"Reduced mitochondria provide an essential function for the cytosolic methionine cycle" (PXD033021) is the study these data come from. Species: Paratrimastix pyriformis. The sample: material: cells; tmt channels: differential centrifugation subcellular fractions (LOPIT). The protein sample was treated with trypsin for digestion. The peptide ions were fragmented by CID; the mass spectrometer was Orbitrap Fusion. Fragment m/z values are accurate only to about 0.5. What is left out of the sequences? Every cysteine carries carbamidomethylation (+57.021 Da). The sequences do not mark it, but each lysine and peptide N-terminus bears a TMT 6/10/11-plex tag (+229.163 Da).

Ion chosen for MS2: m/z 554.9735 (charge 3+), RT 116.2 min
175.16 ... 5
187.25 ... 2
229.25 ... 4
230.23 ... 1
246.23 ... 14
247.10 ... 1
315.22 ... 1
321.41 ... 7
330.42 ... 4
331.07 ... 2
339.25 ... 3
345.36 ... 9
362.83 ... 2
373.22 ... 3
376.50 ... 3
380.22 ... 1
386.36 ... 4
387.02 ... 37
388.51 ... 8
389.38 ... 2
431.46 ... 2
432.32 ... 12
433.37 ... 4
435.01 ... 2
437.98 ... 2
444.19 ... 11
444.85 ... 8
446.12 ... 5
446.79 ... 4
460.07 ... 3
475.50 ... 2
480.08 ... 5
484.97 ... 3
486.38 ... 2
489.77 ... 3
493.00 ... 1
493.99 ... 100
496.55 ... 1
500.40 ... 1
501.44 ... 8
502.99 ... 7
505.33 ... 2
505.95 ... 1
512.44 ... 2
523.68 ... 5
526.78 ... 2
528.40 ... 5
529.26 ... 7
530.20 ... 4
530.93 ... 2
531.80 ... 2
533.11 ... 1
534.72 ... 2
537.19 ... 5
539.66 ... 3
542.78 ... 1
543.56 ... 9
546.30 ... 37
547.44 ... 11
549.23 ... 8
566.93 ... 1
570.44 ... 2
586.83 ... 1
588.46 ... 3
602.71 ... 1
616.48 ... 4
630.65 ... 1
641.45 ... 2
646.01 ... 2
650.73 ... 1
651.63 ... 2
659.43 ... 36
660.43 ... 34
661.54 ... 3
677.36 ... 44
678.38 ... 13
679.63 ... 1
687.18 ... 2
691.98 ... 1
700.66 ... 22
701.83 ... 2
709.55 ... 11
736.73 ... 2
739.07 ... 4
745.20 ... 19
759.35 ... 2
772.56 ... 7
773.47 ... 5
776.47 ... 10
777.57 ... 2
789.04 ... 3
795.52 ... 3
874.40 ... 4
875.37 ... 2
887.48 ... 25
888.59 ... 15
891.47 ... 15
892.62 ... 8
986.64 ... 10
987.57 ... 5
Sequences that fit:
1) TGISAIDVMNSVAR: very high, 99%
Modified residues: only the fixed ones; From protein: Vacuolar proton pump subunit B (PAPYR_10012, A0ABQ8U8N5); Order not shown by the fragments: T1-I3
Marked peaks:
175.16 → y1
246.23 → y2
339.25 → y6^2+
345.36 → y3
387.02 → b6^2+
432.32 → y4
433.37 → y4 M+1
444.19 → b7^2+
493.99 → b8^2+
501.44 → b3
502.99 → y9^2+
528.40 → y5-H2O
546.30 → y5
547.44 → y5 M+1
570.44 → b4-H2O
588.46 → b4
616.48 → b10^2+
659.43 → b5
677.36 → y6
678.38 → y6 M+1
700.66 → b12-H2O^2+
709.55 → b12^2+
745.20 → b13^2+
772.56 → b6
776.47 → y7
777.57 → y7 M+1
887.48 → b7
888.59 → b7 M+1
891.47 → y8
892.62 → y8 M+1
986.64 → b8